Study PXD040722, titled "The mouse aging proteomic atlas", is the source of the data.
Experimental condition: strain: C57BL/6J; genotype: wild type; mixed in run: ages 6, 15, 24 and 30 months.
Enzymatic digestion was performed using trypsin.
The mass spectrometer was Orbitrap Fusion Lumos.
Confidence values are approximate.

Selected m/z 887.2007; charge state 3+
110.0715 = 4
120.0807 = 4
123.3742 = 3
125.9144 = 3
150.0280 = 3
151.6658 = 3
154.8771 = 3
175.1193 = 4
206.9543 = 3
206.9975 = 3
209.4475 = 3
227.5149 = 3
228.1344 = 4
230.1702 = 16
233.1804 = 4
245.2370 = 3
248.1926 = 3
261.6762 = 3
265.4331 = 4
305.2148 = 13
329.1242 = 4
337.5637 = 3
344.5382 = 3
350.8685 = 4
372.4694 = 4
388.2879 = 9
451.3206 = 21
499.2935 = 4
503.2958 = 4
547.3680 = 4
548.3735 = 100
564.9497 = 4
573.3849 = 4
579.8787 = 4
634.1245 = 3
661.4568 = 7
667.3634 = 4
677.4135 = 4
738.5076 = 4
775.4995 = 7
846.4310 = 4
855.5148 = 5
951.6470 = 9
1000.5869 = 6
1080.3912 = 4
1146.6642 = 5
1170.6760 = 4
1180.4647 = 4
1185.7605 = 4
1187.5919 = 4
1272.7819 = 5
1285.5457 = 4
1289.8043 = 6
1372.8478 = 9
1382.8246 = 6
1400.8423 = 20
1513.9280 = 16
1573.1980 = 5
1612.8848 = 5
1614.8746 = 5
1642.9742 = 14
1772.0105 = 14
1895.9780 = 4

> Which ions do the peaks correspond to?
120.0807 (imm F) | 228.1344 (internal LN) | 305.2148 (intact tag) | 451.3206 (y1) | 548.3735 (y2) | 661.4568 (y3) | 775.4995 (y4) | 951.6470 (b3) | 1146.6642 (y7) | 1185.7605 (b5) | 1272.7819 (b6) | 1372.8478 (a7) | 1382.8246 (b7-H2O) | 1400.8423 (b7) | 1513.9280 (b8) | 1642.9742 (b9) | 1772.0105 (b10)

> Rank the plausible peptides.
[TMTpro]-K[TMTpro]TLFSSQIEELNLPK[TMTpro] (prob. 0.99)

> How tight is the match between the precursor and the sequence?
A theoretical m/z of 887.1999 puts the error at +0.9 ppm.